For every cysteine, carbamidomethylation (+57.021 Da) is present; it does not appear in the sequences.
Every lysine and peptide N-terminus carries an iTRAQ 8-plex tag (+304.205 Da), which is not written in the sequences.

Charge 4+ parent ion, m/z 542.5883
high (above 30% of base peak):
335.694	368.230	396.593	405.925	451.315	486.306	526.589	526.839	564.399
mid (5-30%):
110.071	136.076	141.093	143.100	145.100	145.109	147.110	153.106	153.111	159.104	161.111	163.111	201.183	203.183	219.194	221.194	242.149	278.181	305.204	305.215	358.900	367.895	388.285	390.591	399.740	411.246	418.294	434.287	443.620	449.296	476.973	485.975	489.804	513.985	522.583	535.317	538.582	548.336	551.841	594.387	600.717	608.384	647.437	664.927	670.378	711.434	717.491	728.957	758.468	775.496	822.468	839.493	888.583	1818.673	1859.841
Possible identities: {"LHDKILQM(+15.99)LK": 0.99}
PTMs: oxidation on M8
Elemental formula: C77[13C]21H171N24[15N]3O24S
Calculated monoisotopic mass: 2166.3327 Da
Precursor mass error: -3.9 ppm
Share of listed intensity explained: 66%
Backbone bonds with an ion: 9 of 9
Precursor neutral mass: 2166.324 Da
Peak assignments:
110.071,immonium H
242.149,internal LQ
278.181,b2++
305.215,tag ion
335.694,b3++
368.230,b4+++
405.925,b5+++
418.294,b1+
434.287,y1-NH3+
443.620,b6+++
451.315,y1+
486.306,b7+++
526.589,p-CH4SO++++
526.839,p-CH4SO++++ M+1
535.317,b8+++
548.336,internal DK
551.841,b4++
564.399,y2+
608.384,b5++
647.437,y3-CH4SO+
664.927,b6++
670.378,b3+
711.434,y3+
728.957,b7++
775.496,y4-CH4SO+
822.468,y4-NH3+
839.493,y4+
888.583,y5-CH4SO+

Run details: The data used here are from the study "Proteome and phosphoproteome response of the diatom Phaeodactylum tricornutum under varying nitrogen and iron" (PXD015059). Species: Phaeodactylum tricornutum. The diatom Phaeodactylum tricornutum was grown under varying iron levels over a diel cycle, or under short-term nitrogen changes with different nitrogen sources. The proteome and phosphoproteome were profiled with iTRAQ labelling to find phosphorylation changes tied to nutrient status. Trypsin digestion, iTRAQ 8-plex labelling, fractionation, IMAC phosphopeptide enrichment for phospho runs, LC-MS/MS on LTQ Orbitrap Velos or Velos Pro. Spectra were acquired on LTQ Orbitrap Velos.